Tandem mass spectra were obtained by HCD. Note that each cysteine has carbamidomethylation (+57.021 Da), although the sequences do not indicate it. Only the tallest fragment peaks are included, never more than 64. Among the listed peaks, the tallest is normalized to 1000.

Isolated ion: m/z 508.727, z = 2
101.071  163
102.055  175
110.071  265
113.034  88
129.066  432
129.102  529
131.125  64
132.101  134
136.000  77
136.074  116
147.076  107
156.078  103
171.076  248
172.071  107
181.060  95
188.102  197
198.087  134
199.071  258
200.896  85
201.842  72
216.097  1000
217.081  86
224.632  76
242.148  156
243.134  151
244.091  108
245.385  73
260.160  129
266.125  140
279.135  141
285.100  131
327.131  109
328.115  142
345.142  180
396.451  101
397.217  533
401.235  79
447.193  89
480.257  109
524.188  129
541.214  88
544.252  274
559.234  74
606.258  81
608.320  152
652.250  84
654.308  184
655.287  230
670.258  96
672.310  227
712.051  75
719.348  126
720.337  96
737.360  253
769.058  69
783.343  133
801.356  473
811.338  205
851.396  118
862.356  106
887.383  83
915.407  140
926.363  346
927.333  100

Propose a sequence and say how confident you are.
TNEQM[+15.9949]HQL, 99%

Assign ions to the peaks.
y1 132.101
y2 260.160
y3 397.217
y4 544.252
y5 672.310
y6 801.356
y7 915.407
b2 216.097
b3 345.142
y2-H2O 242.148
y2-NH3 243.134
y4-CH4SO 480.257
y5-NH3 655.287
y6-CH4SO 737.360
y6-H2O 783.343
y7-CH4SO 851.396
b2-H2O 198.087
b2-NH3 199.071
b3-H2O 327.131
b3-NH3 328.115
a2 188.102
int. NE 244.091
int. HQ 266.125
int. M[+15.9949]H 285.100
int. QM[+15.9949]HQ 541.214
imm(Q) 101.071
imm(E) 102.055
imm(H) 110.071

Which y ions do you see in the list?
y1, y2, y3, y4, y5, y6 and y7.